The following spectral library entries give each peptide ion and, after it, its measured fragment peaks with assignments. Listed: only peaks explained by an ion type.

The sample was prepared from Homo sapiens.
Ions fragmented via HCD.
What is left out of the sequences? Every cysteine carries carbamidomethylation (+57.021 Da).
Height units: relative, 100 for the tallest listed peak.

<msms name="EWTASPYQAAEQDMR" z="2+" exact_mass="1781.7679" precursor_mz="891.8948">
<productMz>136.075 159.091 288.133 298.118 306.159 316.128 399.166 417.175 549.246 557.237 604.767 749.325 820.364 1111.495 1208.538 1295.569 1366.601 1467.645</productMz>
<int>7 6 18 21 35 6 25 6 6 6 6 25 21 8 100 41 18 22</int>
<ion>"Y immonium" "W immonium" "a2" "b2-H2O" "y2" "b2" "b3-H2O" "b3" "y4" "b5-H2O" "y10^2" "y6" "y7" "y9" "y10" "y11" "y12" "y13"</ion>
</msms>
ID confidence: very high

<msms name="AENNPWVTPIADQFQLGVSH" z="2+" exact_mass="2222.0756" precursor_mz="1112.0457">
<productMz>156.077 159.091 201.087 225.098 229.093 243.109 256.144 284.139 315.129 383.206 397.210 399.198 412.143 429.172 484.258 509.199 512.285 526.222 640.341 684.314 695.276 712.306 783.380 787.409 794.347 811.373 894.406 895.393 897.961 898.458 912.420 915.467 1030.496 1101.522 1214.617 1293.655 1311.668 1394.709 1412.718 1511.784 1697.869 1794.911</productMz>
<int>13 4 5 5 10 18 15 34 7 22 5 19 9 16 12 13 12 7 7 7 20 11 7 9 25 18 5 14 11 16 13 13 11 15 6 6 100 7 93 24 8 16</int>
<ion>"y1" "W immonium" "b2" "y2-H2O" "internal NN" "y2" "internal PW-CO" "internal PW" "b3" "internal PWV" "internal PIAD" "y4" "b4-NH3" "b4" "internal PWVT" "b5-NH3" "y5" "b5" "y6" "a6" "b6-NH3" "b6" "a7" "y7" "b7-NH3" "b7" "b8-H2O" "b8-NH3" "y16^2" "y16^2+i" "b8" "y8" "y9" "y10" "y11" "y12-H2O" "y12" "y13-H2O" "y13" "y14" "y15" "y16"</ion>
</msms>
ID confidence: very high